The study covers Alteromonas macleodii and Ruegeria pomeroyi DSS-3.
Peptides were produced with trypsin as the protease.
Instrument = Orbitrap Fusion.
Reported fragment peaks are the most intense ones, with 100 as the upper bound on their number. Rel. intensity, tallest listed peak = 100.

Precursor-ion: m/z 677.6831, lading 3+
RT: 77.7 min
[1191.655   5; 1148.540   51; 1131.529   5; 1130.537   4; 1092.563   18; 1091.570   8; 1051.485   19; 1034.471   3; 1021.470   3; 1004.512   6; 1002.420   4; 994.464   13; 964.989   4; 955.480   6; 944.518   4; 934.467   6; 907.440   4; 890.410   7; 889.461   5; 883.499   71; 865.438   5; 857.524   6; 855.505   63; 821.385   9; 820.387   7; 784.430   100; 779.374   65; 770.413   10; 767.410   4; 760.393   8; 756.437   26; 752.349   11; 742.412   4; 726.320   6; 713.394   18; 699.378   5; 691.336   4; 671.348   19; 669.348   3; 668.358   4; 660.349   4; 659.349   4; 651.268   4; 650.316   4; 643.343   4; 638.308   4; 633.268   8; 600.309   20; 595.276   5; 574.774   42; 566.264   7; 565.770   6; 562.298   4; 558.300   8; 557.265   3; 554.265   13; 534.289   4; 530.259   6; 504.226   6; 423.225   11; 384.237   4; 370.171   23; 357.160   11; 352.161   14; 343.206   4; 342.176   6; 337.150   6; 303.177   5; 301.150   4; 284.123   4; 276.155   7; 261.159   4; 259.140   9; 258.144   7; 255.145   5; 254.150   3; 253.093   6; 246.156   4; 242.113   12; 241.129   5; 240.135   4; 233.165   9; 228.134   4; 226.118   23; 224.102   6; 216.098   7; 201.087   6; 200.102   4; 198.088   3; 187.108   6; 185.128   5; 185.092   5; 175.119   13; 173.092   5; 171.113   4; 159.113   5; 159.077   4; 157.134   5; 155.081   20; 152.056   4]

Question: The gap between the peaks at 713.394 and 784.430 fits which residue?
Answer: Observed 71.036, residue mass 71.037, matched to alanine (A).

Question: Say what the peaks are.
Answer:
276.155 y2
423.225 y3
554.265 y4
779.374 y6
907.440 y7
994.464 y8
1051.485 y9
1148.540 y10
574.774 y10^2+
228.134 b2
384.237 b3
600.309 b5
713.394 b6
784.430 b7
883.499 b8
258.144 y2-H2O
890.410 y7-NH3
1130.537 y10-H2O
565.770 y10-H2O^2+
566.264 y10-NH3^2+
767.410 b7-NH3
756.437 a7
855.505 a8
155.081 PG internal
157.134 LA-CO internal
171.113 AV internal
185.128 LA internal
198.088 SQ-H2O internal
216.098 SQ internal
224.102 PGS-H2O internal
226.118 QP internal
242.113 PGS internal
254.150 VPG internal
357.160 PQM internal
370.171 PGSQ internal
504.226 PQMF internal
633.268 PQMFE internal

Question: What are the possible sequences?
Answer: LNRSELAVPGSQPQMFEK
Probability: 99%